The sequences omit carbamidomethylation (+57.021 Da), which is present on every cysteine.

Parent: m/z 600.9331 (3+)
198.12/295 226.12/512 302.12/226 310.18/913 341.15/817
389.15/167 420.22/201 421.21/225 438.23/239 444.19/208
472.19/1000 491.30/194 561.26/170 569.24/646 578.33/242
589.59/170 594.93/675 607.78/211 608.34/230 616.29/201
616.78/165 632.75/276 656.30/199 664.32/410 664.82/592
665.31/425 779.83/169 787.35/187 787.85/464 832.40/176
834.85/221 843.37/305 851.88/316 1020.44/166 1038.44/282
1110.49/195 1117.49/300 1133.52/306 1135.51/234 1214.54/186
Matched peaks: y(2) +YK 310.18; y(3) +Q 438.23; y(5) +AV 608.34; y(9) 1038.44; y(11) 2+ +PP 616.78; y(12) 2+ +P 665.31; b(2) +PQ 226.12; b(3) +D 341.15; b(4) +M 472.19; b(5) +P 569.24; y(3)-H2O 420.22; y(3)-NH3 421.21; y(9)-H2O 1020.44; y(10)-H2O 1117.49; y(11)-H2O 1214.54; y(11)-H2O 2+ 607.78; y(12)-H2O 2+ 656.30; y(14)-NH3 2+ 779.83; y(15)-H2O 2+ 843.37; a(2) 198.12; a(4) 444.19; parent-H2O 3+ 594.93
Possible peptides:
#1 PQDMPPPGGYEAVQYK + an aluminium ion in place of three protons (+23.958 Da) (site open) (90%)
Organism: Chaetomium thermophilum
Measured neutral mass: 1799.777 Da

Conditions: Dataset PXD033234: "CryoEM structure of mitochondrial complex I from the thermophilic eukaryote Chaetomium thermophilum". Species of origin: Thermochaetoides thermophila. The sample: material: purified mitochondrial complex I. For digestion, trypsin was used. Acquired on Orbitrap Fusion Lumos with HCD.